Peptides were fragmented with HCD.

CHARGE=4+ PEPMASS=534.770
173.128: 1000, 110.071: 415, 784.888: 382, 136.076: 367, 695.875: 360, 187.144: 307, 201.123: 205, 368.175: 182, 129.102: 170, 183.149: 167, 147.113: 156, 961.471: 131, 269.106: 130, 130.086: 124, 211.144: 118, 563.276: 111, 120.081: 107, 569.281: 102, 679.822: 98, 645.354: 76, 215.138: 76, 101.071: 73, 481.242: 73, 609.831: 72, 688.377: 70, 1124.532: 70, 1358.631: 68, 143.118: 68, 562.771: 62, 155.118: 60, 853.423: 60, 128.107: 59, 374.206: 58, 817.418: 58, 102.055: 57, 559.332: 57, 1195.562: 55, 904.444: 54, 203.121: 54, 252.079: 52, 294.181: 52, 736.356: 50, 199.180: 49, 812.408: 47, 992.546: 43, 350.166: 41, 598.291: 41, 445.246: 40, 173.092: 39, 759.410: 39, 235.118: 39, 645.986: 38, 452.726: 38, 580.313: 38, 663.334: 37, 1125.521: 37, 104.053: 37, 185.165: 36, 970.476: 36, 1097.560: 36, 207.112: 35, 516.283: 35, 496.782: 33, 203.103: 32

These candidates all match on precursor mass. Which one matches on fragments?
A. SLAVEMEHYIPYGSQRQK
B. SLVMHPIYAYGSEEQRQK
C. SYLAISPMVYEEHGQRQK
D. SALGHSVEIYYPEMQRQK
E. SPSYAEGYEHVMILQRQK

Option B.

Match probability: 0.99
Fragment annotation: 101.071 is Imm-Q, 102.055 is Imm-E, 104.053 is Imm-M, 110.071 is Imm-H, 129.102 is y1-H2O, 130.086 is y1-NH3, 136.076 is Imm-Y, 147.113 is y1, 173.128 is a2, 183.149 is int PI-CO, 201.123 is b2, 211.144 is int PI, 235.118 is int HP, 269.106 is int MH, 368.175 is int VMH, 374.206 is int PIY, 445.246 is int PIYA, 452.726 is y7^2, 481.242 is y8^2, 559.332 is y4, 562.771 is y9^2, 569.281 is y14^3, 598.291 is y10^2, 645.986 is y16^3, 679.822 is y11^2, 688.377 is y5, 736.356 is y12^2, 784.888 is y13^2, 817.418 is y6, 853.423 is y14^2, 904.444 is y7, 961.471 is y8, 1124.532 is y9, 1195.562 is y10, 1358.631 is y11